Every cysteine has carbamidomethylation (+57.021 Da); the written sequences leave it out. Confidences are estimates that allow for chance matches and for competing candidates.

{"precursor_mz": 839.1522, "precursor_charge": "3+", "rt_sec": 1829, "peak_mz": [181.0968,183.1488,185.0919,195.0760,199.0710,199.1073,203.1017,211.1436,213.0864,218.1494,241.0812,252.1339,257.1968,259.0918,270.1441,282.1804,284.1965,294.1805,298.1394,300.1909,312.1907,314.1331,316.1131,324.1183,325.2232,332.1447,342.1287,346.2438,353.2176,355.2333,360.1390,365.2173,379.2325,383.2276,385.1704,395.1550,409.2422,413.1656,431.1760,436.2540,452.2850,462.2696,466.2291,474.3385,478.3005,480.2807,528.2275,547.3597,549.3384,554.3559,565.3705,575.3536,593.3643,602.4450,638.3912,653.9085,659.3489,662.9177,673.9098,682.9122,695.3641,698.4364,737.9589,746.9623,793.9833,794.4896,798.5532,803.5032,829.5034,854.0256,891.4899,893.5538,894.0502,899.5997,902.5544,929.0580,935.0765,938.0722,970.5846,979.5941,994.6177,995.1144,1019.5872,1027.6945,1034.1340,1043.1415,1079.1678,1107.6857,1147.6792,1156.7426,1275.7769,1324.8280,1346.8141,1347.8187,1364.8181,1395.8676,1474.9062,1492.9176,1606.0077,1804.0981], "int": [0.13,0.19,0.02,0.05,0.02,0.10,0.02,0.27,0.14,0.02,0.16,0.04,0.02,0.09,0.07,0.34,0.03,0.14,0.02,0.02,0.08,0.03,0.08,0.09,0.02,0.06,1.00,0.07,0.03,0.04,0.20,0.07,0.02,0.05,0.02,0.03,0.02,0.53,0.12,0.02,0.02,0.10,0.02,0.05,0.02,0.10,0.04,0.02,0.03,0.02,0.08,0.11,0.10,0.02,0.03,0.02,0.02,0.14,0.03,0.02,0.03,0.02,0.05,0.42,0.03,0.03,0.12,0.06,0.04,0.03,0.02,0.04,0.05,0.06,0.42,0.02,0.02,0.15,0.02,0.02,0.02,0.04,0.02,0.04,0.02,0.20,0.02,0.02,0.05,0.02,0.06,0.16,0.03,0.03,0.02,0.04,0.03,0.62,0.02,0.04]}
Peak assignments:
b3-H2O: 342.1287
y14: 1492.9176
b4-H2O: 413.1656
y14 2+: 746.9623
y17 2+: 902.5544
internal APL: 282.1804
internal PL: 211.1436
b3: 360.1390
y20 2+: 1043.1415
internal PL-CO: 183.1488
y12: 1324.8280
b2-H2O: 241.0812
y18 2+: 938.0722
y12 2+: 662.9177
internal PTI-H2O: 294.1805
internal PT-H2O: 181.0968
b4: 431.1760
y7: 798.5532
internal PT: 199.1073
internal PLAPTI: 593.3643
internal PLAPT: 480.2807
b2: 259.0918
internal PTI: 312.1907
internal TAP: 270.1441
y3: 346.2438
y15 2+: 803.5032
y8: 899.5997
a3: 332.1447
internal TAPL: 383.2276
y4: 474.3385
y17-H2O 2+ isotope: 894.0502
y14-H2O 2+: 737.9589
b5: 528.2275
y17: 1804.0981
y9: 1027.6945
internal TAP-H2O: 252.1339
y13: 1395.8676
y19 2+ isotope: 995.1144
y17-H2O 2+: 893.5538
y14-H2O: 1474.9062
y16 2+: 854.0256
internal APLA: 353.2176
y2: 218.1494
internal KK: 257.1968
internal PAE: 298.1394
internal PLAP: 379.2325
y13 2+: 698.4364
internal PTIP: 409.2422
y19 2+: 994.6177
y12-H2O 2+: 653.9085
y20-H2O 2+: 1034.1340
y10: 1156.7426
internal PVK: 325.2232
y15: 1606.0077
internal PAPAE: 466.2291
Leading candidate: [+42.0106]-SETAPLAPTIPAPAEKTPVKKKAK
Reliability: near certain
Molecular formula: C114H195N29O34 | Mass error: -2.9 ppm | Bond coverage: 18 of 23 | Protein match: Histone H1.3 (H1-3, P16402) | Precursor neutral mass: 2514.435 Da

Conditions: Organism(s): Homo sapiens. Sample details: clinical group: rheumatoid arthritis; material: CD14+ monocytes; method: LC-MS/MS Q Exactive. The proteins had been digested by trypsin. Tandem mass spectra were obtained by HCD.